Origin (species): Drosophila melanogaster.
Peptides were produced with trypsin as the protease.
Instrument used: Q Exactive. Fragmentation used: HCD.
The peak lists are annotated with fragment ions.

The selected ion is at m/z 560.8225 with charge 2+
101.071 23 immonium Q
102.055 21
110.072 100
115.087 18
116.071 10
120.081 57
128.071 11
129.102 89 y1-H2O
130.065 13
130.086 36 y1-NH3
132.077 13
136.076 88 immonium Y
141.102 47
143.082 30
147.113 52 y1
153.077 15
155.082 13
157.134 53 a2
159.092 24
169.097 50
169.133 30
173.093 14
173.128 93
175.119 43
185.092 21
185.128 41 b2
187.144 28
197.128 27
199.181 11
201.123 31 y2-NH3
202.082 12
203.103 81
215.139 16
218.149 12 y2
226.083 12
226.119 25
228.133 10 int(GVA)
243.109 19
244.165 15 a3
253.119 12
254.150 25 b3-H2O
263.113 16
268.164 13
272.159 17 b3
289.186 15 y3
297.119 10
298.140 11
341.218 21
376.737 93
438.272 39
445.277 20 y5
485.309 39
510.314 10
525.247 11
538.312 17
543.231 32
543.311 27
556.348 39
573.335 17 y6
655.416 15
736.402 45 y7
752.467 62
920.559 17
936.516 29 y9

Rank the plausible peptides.
LASIYQGVAAK - secure, 99%